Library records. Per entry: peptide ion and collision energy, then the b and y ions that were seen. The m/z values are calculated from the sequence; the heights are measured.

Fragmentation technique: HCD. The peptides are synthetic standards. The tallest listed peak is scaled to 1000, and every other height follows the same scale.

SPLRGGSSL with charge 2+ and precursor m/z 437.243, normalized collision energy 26
786.447|133 [y8] 742.384|1000 [b8] 689.394|631 [y7]
655.352|641 [b7] 576.310|223 [y6] 568.320|187 [b6]
511.299|27 [b5] 454.277|147 [b4] 420.209|35 [y5]
393.727|893 [y8²⁺] 371.696|160 [b8²⁺] 363.187|112 [y4]
328.180|107 [b7²⁺] 306.166|28 [y3] 298.176|30 [b3]
284.664|29 [b6²⁺] 219.134|403 [y2] 185.092|182 [b2]
132.102|543 [y1]

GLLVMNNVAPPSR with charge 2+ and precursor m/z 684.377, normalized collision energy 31
1197.641|28 [y11] 1084.557|143 [y10] 1009.550|7 [b10]
985.488|429 [y9] 912.497|25 [b9] 854.448|270 [y8]
841.460|20 [b8] 742.392|14 [b7] 740.405|136 [y7]
628.349|12 [b6] 626.362|141 [y6] 599.324|6 [y11²⁺]
527.294|429 [y5] 514.306|17 [b5] 493.248|8 [y9²⁺]
456.257|1000 [y4] 383.265|110 [b4] 359.204|68 [y3]
284.197|417 [b3] 262.151|14 [y2] 175.119|115 [y1]
171.113|95 [b2]

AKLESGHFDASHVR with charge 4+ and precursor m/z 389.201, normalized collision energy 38
1112.523|19 [y10] 1025.491|32 [y9] 968.470|38 [y8]
831.411|1000 [y7] 684.342|904 [y6] 677.829|14 [y12²⁺]
621.286|46 [y11²⁺] 569.315|985 [y5] 556.765|108 [y10²⁺]
513.249|79 [y9²⁺] 498.278|374 [y4] 493.241|15 [b9²⁺]
484.738|292 [y8²⁺] 416.209|65 [y7²⁺] 411.246|348 [y3]
371.513|14 [y10³⁺] 342.675|44 [y6²⁺] 342.502|15 [y9³⁺]
323.495|75 [y8³⁺] 313.223|33 [b3] 285.161|53 [y5²⁺]
274.187|530 [y2] 249.643|133 [y4²⁺] 206.127|245 [y3²⁺]
200.139|136 [b2] 175.119|785 [y1]

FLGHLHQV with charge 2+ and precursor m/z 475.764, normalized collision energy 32
833.442|19 [b7] 803.452|201 [y7] 705.383|287 [b6]
690.368|1000 [y6] 633.347|115 [y5] 568.324|150 [b5]
496.288|186 [y4] 455.240|110 [b4] 417.224|324 [b7²⁺]
402.230|281 [y7²⁺] 383.204|453 [y3] 353.195|118 [b6²⁺]
345.688|302 [y6²⁺] 318.181|34 [b3] 317.177|145 [y5²⁺]
261.160|242 [b2] 246.145|164 [y2] 118.086|33 [y1]